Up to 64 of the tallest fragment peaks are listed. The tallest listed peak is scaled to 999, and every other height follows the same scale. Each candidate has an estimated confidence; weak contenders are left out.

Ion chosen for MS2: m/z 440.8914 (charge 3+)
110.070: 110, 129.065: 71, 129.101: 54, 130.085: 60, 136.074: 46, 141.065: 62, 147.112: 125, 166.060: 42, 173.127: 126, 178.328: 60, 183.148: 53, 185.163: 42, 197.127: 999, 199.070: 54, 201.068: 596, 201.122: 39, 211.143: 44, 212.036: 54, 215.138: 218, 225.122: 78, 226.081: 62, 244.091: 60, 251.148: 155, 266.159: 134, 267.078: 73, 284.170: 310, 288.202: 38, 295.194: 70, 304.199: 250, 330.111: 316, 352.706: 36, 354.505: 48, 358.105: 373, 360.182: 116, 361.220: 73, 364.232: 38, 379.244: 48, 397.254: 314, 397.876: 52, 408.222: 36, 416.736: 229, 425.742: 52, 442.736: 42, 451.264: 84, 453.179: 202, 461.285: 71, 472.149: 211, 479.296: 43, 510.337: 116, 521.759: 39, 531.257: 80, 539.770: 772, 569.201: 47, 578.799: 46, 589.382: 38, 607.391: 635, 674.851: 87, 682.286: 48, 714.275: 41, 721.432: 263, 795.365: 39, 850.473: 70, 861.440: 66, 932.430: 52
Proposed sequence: ELC[+125.0477]ENPLIHK, very strong
Molecular formula: C58H93N15O18S
Intensity explained: 66%
Bonds covered: 9 of 9
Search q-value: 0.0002
Residues whose order the peaks leave open: none
Peak assignments:
110.070  imm(H)
129.101  y1-H2O
130.085  y1-NH3
147.112  y1
183.148  internal-PL-CO
211.143  internal-PL
215.138  a2
225.122  b2-H2O
226.081  internal-EN-H2O
244.091  internal-EN
251.148  internal-IH
266.159  y2-H2O
284.170  y2
304.199  y5++
330.111  internal-C[+125.0477]E-CO
352.706  y6-NH3++
358.105  internal-C[+125.0477]E
360.182  y8+++
361.220  y6++
364.232  internal-LIH
379.244  y3-H2O
397.254  y3
397.876  y9+++
416.736  y7-H2O++
425.742  y7++
453.179  b3-H2O
461.285  internal-PLIH
472.149  internal-C[+125.0477]EN
510.337  y4
531.257  y8-NH3++
539.770  y8++
569.201  internal-C[+125.0477]ENP
607.391  y5
714.275  b5
721.432  y6
850.473  y7

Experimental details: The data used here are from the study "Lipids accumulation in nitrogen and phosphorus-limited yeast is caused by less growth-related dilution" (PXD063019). The study covers Yarrowia lipolytica and Rhodotorula toruloides. Recorded for this sample: strain: IFO0880; material: cells; method: label-free data-dependent acquisition, Orbitrap Fusion Lumos. The enzyme used for digestion was trypsin. These are HCD spectra.